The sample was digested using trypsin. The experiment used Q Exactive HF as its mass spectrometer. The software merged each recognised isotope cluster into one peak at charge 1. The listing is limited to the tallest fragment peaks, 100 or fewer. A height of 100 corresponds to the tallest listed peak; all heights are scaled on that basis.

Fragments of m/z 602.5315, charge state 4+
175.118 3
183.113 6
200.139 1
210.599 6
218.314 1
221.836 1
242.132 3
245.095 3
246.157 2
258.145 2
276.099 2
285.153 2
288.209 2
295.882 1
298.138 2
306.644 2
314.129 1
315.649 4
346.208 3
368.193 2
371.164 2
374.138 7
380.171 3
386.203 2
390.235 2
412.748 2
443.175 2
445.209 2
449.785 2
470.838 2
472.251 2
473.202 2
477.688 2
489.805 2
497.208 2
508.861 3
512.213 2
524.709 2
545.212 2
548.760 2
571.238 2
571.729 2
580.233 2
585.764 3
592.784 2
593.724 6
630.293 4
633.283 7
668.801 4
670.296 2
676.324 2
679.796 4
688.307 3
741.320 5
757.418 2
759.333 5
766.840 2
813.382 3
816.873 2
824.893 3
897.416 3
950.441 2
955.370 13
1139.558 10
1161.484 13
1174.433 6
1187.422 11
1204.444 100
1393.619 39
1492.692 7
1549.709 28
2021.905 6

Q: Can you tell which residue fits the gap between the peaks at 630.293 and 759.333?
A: Delta = 129.040; match: glutamate (E) (residue mass 129.043).

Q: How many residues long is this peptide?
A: Number of residues: 24.

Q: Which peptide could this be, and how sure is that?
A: QVSAPM[Oxidation]EVGVGAGSGNHHQSDAQK
How sure: 99%

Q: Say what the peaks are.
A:
y3 346.208
y6 676.324
y7 813.382
y8 950.441
y12++ 633.283
y13++ 668.801
y14 1393.619
y15 1492.692
y16 1549.709
y17++ 824.893
y20 2021.905
b4 386.203
b6 630.293
b7 759.333
y2-NH3 258.145
y14-H2O++ 688.307
y16-NH3++ 766.840
b3-NH3 298.138
b4-H2O 368.193
b7-H2O 741.320
b9-H2O 897.416
a2 200.139
internal-GVGA 285.153
internal-PM[Oxidation]E 374.138
internal-PM[Oxidation]EV 473.202

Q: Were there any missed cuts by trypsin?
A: No site was missed.

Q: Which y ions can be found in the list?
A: y3, y6, y7, y8, y12, y13, y14, y15, y16, y17 and y20.

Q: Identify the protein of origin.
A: Major facilitator superfamily transporter (NVIE_014470, A0A060HJI2), residues 193 to 216.